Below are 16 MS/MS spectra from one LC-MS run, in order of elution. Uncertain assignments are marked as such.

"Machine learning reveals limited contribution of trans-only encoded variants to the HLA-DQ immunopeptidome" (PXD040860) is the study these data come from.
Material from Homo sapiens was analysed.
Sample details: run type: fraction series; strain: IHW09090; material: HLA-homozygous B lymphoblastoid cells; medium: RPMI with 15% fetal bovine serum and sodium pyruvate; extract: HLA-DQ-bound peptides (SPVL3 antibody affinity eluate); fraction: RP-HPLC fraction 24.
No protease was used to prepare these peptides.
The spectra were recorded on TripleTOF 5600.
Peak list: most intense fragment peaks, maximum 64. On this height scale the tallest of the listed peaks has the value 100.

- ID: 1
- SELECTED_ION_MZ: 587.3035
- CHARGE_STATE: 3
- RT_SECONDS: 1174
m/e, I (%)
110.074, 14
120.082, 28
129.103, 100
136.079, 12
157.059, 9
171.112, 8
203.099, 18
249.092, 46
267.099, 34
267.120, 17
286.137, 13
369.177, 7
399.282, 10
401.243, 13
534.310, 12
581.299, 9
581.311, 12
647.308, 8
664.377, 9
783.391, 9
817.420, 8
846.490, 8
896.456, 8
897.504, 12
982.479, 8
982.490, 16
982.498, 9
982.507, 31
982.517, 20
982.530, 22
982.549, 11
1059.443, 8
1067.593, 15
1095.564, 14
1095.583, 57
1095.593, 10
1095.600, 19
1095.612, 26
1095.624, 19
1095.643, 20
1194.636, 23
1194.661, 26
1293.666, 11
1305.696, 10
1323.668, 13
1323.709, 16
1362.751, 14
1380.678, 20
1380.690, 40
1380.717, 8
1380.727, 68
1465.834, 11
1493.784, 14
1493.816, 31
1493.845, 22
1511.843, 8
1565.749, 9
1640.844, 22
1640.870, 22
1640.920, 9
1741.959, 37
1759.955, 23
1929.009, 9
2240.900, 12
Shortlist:
- AKVIHDNFGIVEGLM(ox)T - secure
Assignments:
120.082 → Imm-F
249.092 → y2-18
267.099 → y2
286.137 → internal-VEG
581.299 → precursor-18^3
647.308 → y6-18
664.377 → b6
982.490 → y9
982.507 → b9
1067.593 → a10
1095.593 → b10
1194.661 → b11
1305.696 → b12-18
1323.709 → b12
1380.727 → b13
1493.816 → b14
1640.844 → b15

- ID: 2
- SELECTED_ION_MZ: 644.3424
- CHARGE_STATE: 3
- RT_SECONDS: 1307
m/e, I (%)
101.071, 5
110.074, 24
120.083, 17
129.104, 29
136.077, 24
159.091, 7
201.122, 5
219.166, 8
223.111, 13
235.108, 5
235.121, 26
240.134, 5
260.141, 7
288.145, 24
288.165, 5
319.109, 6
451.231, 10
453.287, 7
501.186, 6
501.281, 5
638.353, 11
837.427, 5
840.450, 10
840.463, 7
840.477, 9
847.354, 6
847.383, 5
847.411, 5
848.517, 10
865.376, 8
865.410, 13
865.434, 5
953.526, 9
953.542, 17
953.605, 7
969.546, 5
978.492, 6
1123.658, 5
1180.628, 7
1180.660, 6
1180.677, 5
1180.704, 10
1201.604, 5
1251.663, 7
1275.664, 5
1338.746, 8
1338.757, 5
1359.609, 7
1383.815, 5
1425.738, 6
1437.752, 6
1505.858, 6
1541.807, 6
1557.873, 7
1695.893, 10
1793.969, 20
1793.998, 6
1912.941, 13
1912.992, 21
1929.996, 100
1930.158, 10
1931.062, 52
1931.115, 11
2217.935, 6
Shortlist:
- HPATWSAGGIISRIKSYS - probable
Assignments:
110.074 → Imm-H
136.077 → Imm-Y
159.091 → Imm-W
235.121 → b2
288.145 → b3-18
840.450 → y16-17^2
840.463 → y7
847.383 → b9-18
865.410 → b9
953.542 → y8
978.492 → b10
1123.658 → y10
1180.677 → y11
1338.746 → y13
1557.873 → b15-18
1793.969 → y17

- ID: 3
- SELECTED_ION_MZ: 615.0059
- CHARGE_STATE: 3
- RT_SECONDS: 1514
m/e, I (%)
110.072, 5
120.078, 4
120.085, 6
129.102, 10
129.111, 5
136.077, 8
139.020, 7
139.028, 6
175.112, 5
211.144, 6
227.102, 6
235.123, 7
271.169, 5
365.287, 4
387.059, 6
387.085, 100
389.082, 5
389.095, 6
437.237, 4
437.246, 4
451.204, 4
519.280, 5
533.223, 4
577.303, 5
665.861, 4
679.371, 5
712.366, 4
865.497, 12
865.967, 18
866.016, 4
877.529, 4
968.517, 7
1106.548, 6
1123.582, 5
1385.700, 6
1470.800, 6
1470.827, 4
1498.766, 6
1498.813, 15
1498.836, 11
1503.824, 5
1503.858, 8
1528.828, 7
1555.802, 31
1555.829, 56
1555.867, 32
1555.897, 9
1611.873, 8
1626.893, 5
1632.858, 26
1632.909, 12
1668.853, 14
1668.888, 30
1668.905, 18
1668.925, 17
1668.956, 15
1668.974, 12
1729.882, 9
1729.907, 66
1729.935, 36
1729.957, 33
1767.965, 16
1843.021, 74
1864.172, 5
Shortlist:
- IPEADREGVIRYVIGVG - probable
Assignments:
136.077 → Imm-Y
211.144 → b2
1470.800 → a13
1498.813 → b13
1503.824 → y14
1611.873 → b14
1632.858 → y15
1668.905 → b15
1729.935 → y16
1767.965 → b16

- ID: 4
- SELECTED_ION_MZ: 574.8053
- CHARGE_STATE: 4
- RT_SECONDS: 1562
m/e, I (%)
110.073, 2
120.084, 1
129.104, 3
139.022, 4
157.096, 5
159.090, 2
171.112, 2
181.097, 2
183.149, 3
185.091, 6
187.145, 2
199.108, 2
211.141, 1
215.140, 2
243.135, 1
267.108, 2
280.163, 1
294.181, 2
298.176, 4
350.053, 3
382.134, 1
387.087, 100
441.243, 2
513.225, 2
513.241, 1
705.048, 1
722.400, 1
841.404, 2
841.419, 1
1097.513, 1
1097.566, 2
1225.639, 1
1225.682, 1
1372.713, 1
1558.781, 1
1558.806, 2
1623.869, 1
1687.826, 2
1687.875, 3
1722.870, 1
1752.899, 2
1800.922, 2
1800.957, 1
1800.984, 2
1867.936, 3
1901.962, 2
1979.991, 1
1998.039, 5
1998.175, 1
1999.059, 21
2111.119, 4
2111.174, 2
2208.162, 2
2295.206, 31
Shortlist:
- SPLPTIEWFKGAKGSALHEDI - secure
Assignments:
110.073 → Imm-H
157.096 → a2
159.090 → Imm-W
185.091 → b2
280.163 → b3-18
298.176 → b3
382.134 → internal-HED
513.225 → y4
841.404 → y8
1097.566 → y11
1225.639 → y12
1372.713 → y13
1558.806 → y14
1687.826 → y15
1800.922 → y16
1901.962 → y17
1999.059 → y18

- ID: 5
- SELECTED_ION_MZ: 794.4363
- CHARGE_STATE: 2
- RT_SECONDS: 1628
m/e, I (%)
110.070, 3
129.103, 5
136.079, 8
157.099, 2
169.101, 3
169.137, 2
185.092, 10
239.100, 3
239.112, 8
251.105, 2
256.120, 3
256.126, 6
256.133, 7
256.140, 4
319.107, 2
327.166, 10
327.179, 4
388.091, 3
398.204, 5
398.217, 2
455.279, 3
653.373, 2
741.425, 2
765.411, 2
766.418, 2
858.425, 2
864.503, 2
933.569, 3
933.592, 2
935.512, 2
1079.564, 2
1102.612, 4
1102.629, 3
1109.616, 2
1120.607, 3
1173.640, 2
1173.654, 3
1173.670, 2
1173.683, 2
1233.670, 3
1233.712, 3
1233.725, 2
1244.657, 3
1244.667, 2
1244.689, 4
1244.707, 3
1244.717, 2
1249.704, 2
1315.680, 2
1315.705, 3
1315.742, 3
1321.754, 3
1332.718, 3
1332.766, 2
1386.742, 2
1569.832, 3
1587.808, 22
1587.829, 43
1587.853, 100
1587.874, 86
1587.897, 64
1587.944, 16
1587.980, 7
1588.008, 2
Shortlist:
- (ac)-AAAAAAGEARRVLVYG - probable
Assignments:
157.099 → a2
185.092 → b2
239.100 → y2
256.126 → b3
327.166 → b4
398.204 → b5
933.569 → y8
1102.612 → y10-17
1120.607 → b12-17
1173.640 → y11-17
1233.670 → b13-17
1244.667 → y12-17
1315.705 → y13-17
1332.718 → y13
1386.742 → y14-17
1587.853 → precursor

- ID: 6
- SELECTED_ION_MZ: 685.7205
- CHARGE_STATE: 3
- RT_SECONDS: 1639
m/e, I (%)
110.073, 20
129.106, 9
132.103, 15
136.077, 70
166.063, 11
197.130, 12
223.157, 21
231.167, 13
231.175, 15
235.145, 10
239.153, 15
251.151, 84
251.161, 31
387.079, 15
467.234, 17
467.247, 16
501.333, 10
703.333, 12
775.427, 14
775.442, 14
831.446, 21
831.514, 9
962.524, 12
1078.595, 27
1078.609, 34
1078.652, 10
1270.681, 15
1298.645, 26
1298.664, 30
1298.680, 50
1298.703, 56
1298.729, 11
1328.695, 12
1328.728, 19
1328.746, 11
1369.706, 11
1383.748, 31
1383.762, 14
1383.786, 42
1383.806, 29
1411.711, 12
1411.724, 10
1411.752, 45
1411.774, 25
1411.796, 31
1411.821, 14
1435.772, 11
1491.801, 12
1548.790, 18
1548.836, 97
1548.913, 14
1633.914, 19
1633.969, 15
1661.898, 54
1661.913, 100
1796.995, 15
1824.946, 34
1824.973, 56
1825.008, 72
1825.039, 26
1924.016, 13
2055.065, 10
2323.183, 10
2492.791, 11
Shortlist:
- LHPVLQRQQLDYGIYVI - probable
Assignments:
110.073 → Imm-H
132.103 → y1
136.077 → Imm-Y
223.157 → a2
231.167 → y2
251.151 → b2
831.446 → b14^2
962.524 → b16^2
1328.746 → b11
1491.801 → b12
1548.836 → b13
1633.914 → a14
1661.913 → b14
1824.973 → b15
1924.016 → b16

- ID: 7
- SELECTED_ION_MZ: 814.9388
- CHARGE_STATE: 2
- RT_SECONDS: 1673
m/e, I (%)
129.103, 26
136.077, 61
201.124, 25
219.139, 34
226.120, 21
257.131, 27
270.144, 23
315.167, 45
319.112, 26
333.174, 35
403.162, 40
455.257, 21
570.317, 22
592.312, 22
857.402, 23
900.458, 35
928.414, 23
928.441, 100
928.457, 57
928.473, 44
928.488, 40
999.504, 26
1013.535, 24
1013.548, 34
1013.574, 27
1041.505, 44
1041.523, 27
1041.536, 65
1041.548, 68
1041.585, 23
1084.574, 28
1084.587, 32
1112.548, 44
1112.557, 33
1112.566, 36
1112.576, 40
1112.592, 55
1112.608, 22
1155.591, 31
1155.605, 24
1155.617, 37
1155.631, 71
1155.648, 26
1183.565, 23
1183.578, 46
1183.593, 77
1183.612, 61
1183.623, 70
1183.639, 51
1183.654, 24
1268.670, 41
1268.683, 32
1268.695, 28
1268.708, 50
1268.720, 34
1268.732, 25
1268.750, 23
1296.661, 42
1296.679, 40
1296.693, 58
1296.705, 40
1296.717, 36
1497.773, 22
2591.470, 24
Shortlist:
- AASEDRLGGAIAAINSI - probable
Assignments:
201.124 → y2-18
315.167 → y3-18
333.174 → y3
570.317 → y6-18
592.312 → b13^2
857.402 → b9
900.458 → a10
928.441 → b10
1013.535 → a11
1041.536 → b11
1084.574 → a12
1112.566 → b12
1155.617 → a13
1183.612 → b13
1268.695 → a14
1296.693 → b14
1497.773 → b16

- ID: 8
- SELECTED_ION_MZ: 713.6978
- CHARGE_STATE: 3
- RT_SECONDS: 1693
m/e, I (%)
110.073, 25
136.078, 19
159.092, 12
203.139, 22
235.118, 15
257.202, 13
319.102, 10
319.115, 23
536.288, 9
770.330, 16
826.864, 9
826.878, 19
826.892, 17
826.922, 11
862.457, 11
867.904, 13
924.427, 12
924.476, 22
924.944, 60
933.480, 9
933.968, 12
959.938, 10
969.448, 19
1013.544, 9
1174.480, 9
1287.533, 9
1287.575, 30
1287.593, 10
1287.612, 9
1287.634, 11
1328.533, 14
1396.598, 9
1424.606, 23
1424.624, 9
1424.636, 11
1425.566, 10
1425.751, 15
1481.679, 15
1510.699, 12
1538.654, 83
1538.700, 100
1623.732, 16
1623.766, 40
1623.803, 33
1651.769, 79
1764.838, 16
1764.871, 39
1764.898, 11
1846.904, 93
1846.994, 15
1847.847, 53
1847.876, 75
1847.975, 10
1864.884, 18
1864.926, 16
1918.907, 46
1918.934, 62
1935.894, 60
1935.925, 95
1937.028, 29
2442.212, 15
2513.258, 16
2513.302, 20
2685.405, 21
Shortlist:
- LPGPHYYTWGDHGGIITAIA - probable
Assignments:
110.073 → Imm-H
136.078 → Imm-Y
159.092 → Imm-W
203.139 → y2
1287.575 → b11
1424.636 → b12
1481.679 → b13
1538.700 → b14
1623.766 → a15
1651.769 → b15
1764.838 → b16
1847.876 → b17-18
1918.934 → b18-18

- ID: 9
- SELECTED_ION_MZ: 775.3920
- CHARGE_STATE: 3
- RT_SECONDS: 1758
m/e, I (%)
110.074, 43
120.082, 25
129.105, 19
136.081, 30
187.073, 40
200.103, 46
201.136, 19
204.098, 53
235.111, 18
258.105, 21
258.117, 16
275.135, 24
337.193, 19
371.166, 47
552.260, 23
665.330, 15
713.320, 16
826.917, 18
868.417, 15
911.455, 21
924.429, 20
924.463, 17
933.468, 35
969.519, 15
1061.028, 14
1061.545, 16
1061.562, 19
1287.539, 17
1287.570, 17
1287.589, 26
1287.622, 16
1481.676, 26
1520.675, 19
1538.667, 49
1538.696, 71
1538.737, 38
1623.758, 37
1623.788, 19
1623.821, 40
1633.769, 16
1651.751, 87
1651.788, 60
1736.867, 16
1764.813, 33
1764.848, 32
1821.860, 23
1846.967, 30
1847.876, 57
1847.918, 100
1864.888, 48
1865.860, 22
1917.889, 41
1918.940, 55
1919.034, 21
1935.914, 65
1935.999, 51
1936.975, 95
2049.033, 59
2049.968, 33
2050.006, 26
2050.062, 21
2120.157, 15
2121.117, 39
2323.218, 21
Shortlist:
- LPGPHYYTWGDHGGIITAIAQG - probable
Assignments:
110.074 → Imm-H
187.073 → y2-17
204.098 → y2
258.105 → y3-17
275.135 → y3
665.330 → b6
911.455 → b8-18
924.463 → b17-18^2
933.468 → b17^2
1061.028 → b20^2
1287.570 → b11
1481.676 → b13
1520.675 → b14-18
1538.667 → b14
1623.758 → a15
1633.769 → b15-18
1651.751 → b15
1764.848 → b16
1847.876 → b17-18
1865.860 → b17
1918.940 → b18-18
2050.006 → b19

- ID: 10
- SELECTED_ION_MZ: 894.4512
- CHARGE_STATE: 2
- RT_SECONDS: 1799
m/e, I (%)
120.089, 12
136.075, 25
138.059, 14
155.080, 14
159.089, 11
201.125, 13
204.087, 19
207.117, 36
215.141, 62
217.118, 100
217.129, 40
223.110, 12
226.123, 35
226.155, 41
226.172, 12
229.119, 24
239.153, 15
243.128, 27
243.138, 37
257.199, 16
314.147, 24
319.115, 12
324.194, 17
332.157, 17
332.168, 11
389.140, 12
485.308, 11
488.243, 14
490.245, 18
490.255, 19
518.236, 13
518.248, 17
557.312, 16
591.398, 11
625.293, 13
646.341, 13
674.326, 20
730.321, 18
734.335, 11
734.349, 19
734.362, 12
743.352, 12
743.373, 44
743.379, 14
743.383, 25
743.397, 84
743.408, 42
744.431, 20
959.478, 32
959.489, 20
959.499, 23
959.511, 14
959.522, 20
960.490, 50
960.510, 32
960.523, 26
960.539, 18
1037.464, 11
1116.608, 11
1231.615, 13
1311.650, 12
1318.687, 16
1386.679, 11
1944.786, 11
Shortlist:
- ELVESDGVPKPSFWPT - probable
Assignments:
159.089 → Imm-W
215.141 → a2
217.118 → y2
324.194 → b3-18
730.321 → b7
734.349 → y6
959.499 → y8

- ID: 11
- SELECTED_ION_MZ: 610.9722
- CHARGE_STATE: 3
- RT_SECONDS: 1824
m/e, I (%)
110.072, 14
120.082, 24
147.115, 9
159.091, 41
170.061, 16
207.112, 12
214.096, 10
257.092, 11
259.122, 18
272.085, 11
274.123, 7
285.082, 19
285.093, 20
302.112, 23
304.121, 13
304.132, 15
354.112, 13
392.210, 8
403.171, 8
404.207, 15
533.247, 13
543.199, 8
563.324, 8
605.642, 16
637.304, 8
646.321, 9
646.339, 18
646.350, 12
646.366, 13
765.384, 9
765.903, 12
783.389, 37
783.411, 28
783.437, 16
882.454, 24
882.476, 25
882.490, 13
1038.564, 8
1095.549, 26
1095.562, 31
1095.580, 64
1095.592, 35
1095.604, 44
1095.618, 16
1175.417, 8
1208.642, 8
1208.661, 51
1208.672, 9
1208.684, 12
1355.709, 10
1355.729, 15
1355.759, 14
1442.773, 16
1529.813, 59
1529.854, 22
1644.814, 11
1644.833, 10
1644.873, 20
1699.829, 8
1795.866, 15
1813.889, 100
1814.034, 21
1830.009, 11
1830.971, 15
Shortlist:
- WDSSFLGGVVHLEAGEK - secure
Assignments:
110.072 → Imm-H
120.082 → Imm-F
147.115 → y1
159.091 → Imm-W
274.123 → a2
302.112 → b2
392.210 → y7^2
404.207 → y4
533.247 → y5
646.339 → y6
765.384 → y7-18
783.389 → y7
882.476 → y8
1038.564 → y10
1095.580 → y11
1208.661 → y12
1355.729 → y13
1442.773 → y14
1529.813 → y15
1644.814 → y16

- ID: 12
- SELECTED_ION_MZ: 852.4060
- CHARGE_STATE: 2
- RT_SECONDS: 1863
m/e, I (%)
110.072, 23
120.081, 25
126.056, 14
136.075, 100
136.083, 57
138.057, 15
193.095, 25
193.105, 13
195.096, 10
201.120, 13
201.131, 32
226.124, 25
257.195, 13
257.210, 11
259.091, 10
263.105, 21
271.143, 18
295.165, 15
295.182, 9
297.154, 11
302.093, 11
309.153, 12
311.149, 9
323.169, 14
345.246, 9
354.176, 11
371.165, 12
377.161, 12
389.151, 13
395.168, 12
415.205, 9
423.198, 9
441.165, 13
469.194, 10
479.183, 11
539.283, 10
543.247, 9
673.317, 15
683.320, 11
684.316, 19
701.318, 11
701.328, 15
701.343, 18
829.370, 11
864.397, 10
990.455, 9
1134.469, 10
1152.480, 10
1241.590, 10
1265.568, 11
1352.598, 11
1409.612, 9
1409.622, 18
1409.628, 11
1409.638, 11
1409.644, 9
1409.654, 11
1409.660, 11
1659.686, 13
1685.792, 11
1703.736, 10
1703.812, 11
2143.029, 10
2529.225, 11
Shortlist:
- TSFDIHYGSGSLSGYL - probable
Assignments:
110.072 → Imm-H
120.081 → Imm-F
136.075 → Imm-Y
295.165 → y2
683.320 → b6-18
701.328 → b6
864.397 → b7
1134.469 → b11-18
1152.480 → b11
1265.568 → b12
1352.598 → b13
1409.638 → b14

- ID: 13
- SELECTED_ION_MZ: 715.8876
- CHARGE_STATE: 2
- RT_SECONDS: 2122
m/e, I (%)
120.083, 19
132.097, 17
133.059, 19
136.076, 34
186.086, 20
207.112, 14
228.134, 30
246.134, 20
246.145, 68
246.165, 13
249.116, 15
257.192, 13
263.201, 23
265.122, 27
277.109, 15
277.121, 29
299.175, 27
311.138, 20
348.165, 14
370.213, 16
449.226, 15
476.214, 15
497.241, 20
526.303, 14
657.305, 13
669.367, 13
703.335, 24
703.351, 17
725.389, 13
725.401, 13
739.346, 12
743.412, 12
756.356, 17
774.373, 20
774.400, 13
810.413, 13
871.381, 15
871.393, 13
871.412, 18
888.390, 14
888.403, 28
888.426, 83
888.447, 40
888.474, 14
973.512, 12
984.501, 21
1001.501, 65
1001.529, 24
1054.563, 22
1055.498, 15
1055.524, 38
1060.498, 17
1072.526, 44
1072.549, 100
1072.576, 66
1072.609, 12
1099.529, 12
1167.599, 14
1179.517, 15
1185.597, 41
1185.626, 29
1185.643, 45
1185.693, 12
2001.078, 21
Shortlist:
- FEAQGGLANIAILN - secure
Assignments:
120.083 → Imm-F
133.059 → y1
228.134 → y2-18
246.145 → y2
277.121 → b2
476.214 → b4
703.335 → b7
756.356 → b8-18
774.373 → b8
871.393 → b9-17
888.426 → b9
973.512 → a10
1001.501 → b10
1055.524 → b11-17
1072.549 → b11
1167.599 → b12-18
1185.626 → b12

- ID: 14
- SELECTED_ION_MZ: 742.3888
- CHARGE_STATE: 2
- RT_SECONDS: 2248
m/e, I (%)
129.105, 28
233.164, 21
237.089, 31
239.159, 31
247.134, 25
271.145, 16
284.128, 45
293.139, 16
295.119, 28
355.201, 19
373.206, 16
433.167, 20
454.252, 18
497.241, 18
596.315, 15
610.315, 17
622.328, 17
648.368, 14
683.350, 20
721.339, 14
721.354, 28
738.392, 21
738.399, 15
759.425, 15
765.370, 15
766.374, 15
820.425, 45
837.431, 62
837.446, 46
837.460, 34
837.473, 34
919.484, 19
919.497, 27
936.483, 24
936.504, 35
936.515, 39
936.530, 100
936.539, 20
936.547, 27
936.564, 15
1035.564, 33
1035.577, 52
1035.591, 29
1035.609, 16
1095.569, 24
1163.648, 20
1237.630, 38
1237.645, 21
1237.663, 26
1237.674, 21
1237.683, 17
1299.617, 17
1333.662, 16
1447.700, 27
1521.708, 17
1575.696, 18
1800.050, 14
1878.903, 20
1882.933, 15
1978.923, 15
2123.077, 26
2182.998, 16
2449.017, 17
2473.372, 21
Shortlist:
- VPDGLNLGAVVSDVE - probable
Assignments:
820.425 → b9-17
837.446 → b9
919.484 → b10-17
936.515 → b10
1035.577 → b11
1237.645 → b13

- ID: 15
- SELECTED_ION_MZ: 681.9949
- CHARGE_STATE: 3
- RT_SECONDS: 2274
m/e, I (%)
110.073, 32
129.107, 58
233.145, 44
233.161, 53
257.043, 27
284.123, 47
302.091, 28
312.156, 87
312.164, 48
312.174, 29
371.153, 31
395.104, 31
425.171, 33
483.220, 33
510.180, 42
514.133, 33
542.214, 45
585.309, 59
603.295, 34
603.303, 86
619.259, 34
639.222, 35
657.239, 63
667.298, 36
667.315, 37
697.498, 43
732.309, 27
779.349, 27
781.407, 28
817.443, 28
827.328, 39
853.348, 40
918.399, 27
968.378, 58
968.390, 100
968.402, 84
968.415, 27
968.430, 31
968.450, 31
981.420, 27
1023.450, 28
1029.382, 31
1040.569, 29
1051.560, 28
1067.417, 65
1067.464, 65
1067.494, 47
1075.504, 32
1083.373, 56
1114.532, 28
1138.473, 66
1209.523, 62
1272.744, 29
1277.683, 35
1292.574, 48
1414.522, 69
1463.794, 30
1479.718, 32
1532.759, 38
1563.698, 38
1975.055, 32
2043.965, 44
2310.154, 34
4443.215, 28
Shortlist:
- DPVPEEGEDVAATISATETL - probable
Assignments:
233.145 → y2
312.156 → b3
603.295 → y6-18
657.239 → internal-PEEGED
667.298 → b6
817.443 → y8-18
853.348 → b8
968.390 → b9
1067.464 → b10
1138.473 → b11
1209.523 → b12
1292.574 → b13-18
1563.698 → b16-18
2043.965 → precursor

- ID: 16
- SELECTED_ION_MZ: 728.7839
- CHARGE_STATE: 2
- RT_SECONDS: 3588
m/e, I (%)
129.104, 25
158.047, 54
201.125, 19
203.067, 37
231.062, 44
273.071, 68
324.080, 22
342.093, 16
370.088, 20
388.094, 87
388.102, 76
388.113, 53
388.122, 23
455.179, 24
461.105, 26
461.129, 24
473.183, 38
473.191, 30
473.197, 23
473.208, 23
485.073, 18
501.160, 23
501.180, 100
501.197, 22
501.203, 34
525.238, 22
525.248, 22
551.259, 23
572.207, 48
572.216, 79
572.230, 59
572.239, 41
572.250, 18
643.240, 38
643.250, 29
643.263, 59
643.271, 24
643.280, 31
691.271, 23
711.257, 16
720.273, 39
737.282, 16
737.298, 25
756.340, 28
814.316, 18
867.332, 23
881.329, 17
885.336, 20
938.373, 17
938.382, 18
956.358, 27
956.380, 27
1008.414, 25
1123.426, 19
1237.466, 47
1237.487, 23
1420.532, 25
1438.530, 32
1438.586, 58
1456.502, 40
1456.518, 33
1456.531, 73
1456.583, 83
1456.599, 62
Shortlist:
- EDQGAAAGGYCGSRD - uncertain
Assignments:
473.197 → a5
501.197 → b5
572.230 → b6
643.271 → b7
720.273 → precursor-17^2
814.316 → y8
867.332 → y9-18
885.336 → y9
938.382 → y10-18
956.380 → y10
1456.583 → precursor